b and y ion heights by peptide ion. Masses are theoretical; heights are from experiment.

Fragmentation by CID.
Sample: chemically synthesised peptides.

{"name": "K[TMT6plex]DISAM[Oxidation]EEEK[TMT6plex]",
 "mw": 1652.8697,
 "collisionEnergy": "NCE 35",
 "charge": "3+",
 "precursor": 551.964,
 "mz_values": [253.163,293.692,317.684,337.208,372.726,376.276,382.205,446.244,455.723,473.292,491.242,505.318,510.765,534.758,575.287,586.376,591.300,634.361,639.808,648.813,673.408,744.445,763.404,891.481,910.439,1020.523],
 "intensity_values": [2,2,4,2,11,67,9,64,41,7,23,68,42,31,100,8,5,37,95,2,16,34,23,10,11,3],
 "ion": ["y2^2","b3^2","y3^2","b4^2","b5^2","y1","y4^2","b6^2","y5^2","b2","y6^2","y2","b7^2","y7^2","b8^2","b3","y8^2","y3","b9^2","y9^2","b4","b5","y4","b6","y5","b7"]}

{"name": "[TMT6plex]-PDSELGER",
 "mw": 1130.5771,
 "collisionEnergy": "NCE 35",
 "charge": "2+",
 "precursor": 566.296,
 "mz_values": [175.119,304.162,327.223,345.674,361.183,403.188,442.250,474.267,529.282,603.310,658.325,690.342,771.409,805.369,828.430,957.473],
 "intensity_values": [17,2,2,5,3,1,93,60,13,4,62,100,30,5,20,58],
 "ion": ["y1","y2","b1","y6^2","y3","y7^2","b2","y4","b3","y5","b4","y6","b5","y7","b6","b7"]}

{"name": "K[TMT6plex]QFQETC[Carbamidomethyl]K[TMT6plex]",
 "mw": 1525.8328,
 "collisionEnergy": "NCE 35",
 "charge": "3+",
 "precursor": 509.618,
 "mz_values": [243.666,268.657,317.200,319.181,376.276,381.229,383.702,445.750,447.731,486.324,496.274,521.265,536.306,576.289,585.295,633.392,637.354,761.451,766.397,890.493,894.455,991.541],
 "intensity_values": [4,12,14,30,58,36,18,79,19,100,92,20,71,57,4,30,44,21,25,10,2,2],
 "ion": ["b2^2","y2^2","b3^2","y3^2","y1","b4^2","y4^2","b5^2","y5^2","b2","b6^2","y6^2","y2","b7^2","y7^2","b3","y3","b4","y4","b5","y5","b6"]}

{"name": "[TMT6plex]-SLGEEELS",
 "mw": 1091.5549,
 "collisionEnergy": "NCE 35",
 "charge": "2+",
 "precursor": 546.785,
 "mz_values": [219.134,430.286,487.308,616.350,745.393,874.436],
 "intensity_values": [5,5,21,5,11,100],
 "ion": ["y2","b2","b3","b4","b5","b6"]}

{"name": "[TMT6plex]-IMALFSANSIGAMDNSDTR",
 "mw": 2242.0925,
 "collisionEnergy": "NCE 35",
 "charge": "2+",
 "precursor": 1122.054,
 "mz_values": [343.254,474.295,545.332,592.269,658.416,707.295,805.484,838.336,892.516,909.373,963.553,966.395,1077.596,1079.479,1164.628,1166.511,1277.713,1280.554,1334.734,1351.591,1405.771,1438.623,1585.691,1651.839,1698.775,1765.881,1769.812,1900.853,1967.940],
 "intensity_values": [7,57,54,87,57,5,100,26,18,21,24,83,46,40,36,28,31,34,15,28,18,80,31,57,5,5,23,27,40],
 "ion": ["b1","b2","b3","y5","b4","y6","b5","y7","b6","y8","b7","y9","b8","y10","b9","y11","b10","y12","b11","y13","b12","y14","y15","b14","y16","b15","y17","y18","b17"]}

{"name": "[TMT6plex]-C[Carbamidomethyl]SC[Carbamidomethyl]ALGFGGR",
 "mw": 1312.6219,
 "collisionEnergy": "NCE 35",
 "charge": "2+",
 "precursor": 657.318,
 "mz_values": [232.140,247.130,289.162,303.672,390.201,419.205,436.230,477.233,493.252,606.336,637.264,677.373,708.301,821.385,837.404,878.406,924.436,1025.475,1082.496,1139.518],
 "intensity_values": [1,3,10,3,34,18,9,27,43,26,45,28,74,100,31,78,86,49,21,34],
 "ion": ["y2","y5^2","y3","y6^2","b1","y8^2","y4","b2","y5","y6","b3","y7","b4","b5","y8","b6","y9","b7","b8","b9"]}

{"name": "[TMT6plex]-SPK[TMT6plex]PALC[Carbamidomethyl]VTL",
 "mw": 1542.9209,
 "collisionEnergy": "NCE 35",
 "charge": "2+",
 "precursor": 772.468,
 "mz_values": [317.202,414.255,470.305,492.249,526.847,605.333,606.862,614.370,656.397,676.370,706.920,939.603,1052.687,1130.681,1212.718,1227.733,1311.786],
 "intensity_values": [12,1,16,1,37,1,100,4,75,1,79,6,12,1,3,19,2],
 "ion": ["b1","b2","b5^2","y4","b6^2","y5","b7^2","y9^2","b8^2","y6","b9^2","b5","b6","y8","b7","y9","b8"]}

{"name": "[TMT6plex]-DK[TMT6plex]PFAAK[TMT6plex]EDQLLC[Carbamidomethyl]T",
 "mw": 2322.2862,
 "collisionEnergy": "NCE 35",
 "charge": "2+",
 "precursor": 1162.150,
 "mz_values": [345.197,634.323,702.455,723.458,787.979,799.508,845.493,909.522,946.576,966.064,990.055,1017.613,1022.606,1088.651,1102.621,1235.650,1306.687,1377.724,1445.908,1524.793,1574.951,1621.846,1689.978,1979.104],
 "intensity_values": [7,2,19,6,10,1,99,30,10,36,50,11,100,27,31,7,7,6,4,4,2,14,8,6],
 "ion": ["b1","y5","b2","b7^2","b8^2","b3","b9^2","b10^2","b4","b11^2","y13^2","b5","b12^2","b6","b13^2","y8","y9","y10","b7","y11","b8","y12","b9","y13"]}

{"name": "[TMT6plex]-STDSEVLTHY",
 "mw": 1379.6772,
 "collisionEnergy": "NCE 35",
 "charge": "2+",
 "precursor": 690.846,
 "mz_values": [317.202,319.140,418.250,420.188,424.711,482.225,533.277,600.309,620.309,632.340,749.352,848.415,961.504,963.442,1062.552,1064.490],
 "intensity_values": [2,49,1,28,5,4,54,95,2,12,37,74,79,10,100,12],
 "ion": ["b1","y2","b2","y3","y7^2","y8^2","b3","b9^2","b4","y5","b5","y7","b7","y8","b8","y9"]}

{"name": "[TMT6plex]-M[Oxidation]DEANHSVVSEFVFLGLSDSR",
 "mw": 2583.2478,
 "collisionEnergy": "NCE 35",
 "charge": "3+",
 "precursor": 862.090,
 "mz_values": [262.151,377.178,464.210,472.211,492.233,497.272,515.727,565.261,570.806,577.294,614.795,621.275,634.315,635.327,658.311,692.312,722.832,728.378,747.400,777.912,796.367,806.355,821.428,845.901,889.957,894.468,919.435,943.414,946.979,975.977,982.497,993.536,1004.488,1030.446,1047.019,1061.030,1104.546,1129.515,1140.605,1162.059,1205.575,1228.583,1269.647,1315.615,1356.679,1455.748,1554.816,1641.848],
 "intensity_values": [7,13,10,12,12,6,33,30,10,21,37,7,94,25,18,9,52,4,40,7,81,25,15,58,3,63,100,15,6,84,9,30,52,4,21,36,30,7,30,13,15,4,13,3,28,19,6,1],
 "ion": ["y2","y3","y4","b6^2","b2","y9^2","b7^2","b8^2","y10^2","y5","b9^2","b3","y6","y11^2","b10^2","b4","b11^2","y13^2","y7","y14^2","b12^2","b5","y15^2","b13^2","y16^2","y8","b14^2","b6","y17^2","b15^2","y18^2","y9","b16^2","b7","y19^2","b17^2","b18^2","b8","y10","b19^2","b20^2","b9","y11","b10","y12","y13","y14","y15"]}

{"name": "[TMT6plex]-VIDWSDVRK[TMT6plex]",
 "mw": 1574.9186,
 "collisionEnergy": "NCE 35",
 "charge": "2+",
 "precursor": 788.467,
 "mz_values": [329.239,376.276,442.323,510.295,532.377,557.350,567.809,600.832,624.351,631.445,743.429,746.472,830.461,833.504,945.488,1019.584,1044.556,1134.610,1200.657,1247.695],
 "intensity_values": [8,100,5,24,3,52,4,8,1,96,8,6,2,3,83,40,2,5,8,10],
 "ion": ["b1","y1","b2","y6^2","y2","b3","y7^2","b8^2","y8^2","y3","b4","y4","b5","y5","b6","y6","b7","y7","b8","y8"]}